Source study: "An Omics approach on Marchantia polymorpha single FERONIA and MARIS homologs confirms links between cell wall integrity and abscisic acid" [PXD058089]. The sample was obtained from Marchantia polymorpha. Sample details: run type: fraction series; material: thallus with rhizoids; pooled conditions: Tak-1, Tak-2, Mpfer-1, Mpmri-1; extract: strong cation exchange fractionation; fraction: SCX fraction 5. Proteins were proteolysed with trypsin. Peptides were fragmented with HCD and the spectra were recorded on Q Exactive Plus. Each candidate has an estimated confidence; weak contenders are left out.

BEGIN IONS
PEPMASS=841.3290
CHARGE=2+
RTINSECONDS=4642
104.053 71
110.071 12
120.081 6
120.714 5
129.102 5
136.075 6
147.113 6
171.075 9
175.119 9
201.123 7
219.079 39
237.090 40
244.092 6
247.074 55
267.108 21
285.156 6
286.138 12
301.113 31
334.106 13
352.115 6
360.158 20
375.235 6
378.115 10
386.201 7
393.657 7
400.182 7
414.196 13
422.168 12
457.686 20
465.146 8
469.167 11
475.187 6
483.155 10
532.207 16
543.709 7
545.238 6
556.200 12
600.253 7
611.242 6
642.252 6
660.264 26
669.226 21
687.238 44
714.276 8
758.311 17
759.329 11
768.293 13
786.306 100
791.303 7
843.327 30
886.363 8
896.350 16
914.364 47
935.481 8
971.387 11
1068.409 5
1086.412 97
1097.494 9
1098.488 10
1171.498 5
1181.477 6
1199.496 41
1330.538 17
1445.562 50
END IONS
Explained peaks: imm M = 104.05 | imm H = 110.07 | y2-H2O = 219.08 | y2 = 237.09 | int(AGD) = 244.09 | int(MD) = 247.07 | b2 = 267.11 | int(VGAG) = 285.16 | int(GDI) = 286.14 | int(GAGD) = 301.11 | y3-H2O = 334.11 | y3 = 352.12 | int(DIM) = 360.16 | int(MDM) = 378.12 | b8++ = 422.17 | b9++ = 457.69 | y4-H2O = 465.15 | b4 = 469.17 | int(DIMD) = 475.19 | y4 = 483.16 | b11++ = 543.71 | b5 = 556.20 | b12++ = 600.25 | b6-H2O = 669.23 | b6 = 687.24 | b14-H2O++ = 714.28 | a7 = 758.31 | y7 = 768.29 | b7 = 786.31 | b8 = 843.33 | y9 = 896.35 | b9 = 914.36 | b10 = 971.39 | b11-H2O = 1068.41 | b11 = 1086.41 | a12 = 1171.50 | b12-H2O = 1181.48 | b12 = 1199.50 | b13 = 1330.54 | b14 = 1445.56
Possible identities:
#1 HESDSMVGAGDIMDMS, near certain
Modified residues: none; Molecular formula: C65H104N18O28S3; Calculated monoisotopic mass: 1680.6430 Da; Mass error: +0.3 ppm; Backbone bonds with an ion: 12 of 15; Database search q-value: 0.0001; Measured neutral mass: 1680.643 Da; Order taken from the database: H1-E2, S3-D4, M15-S16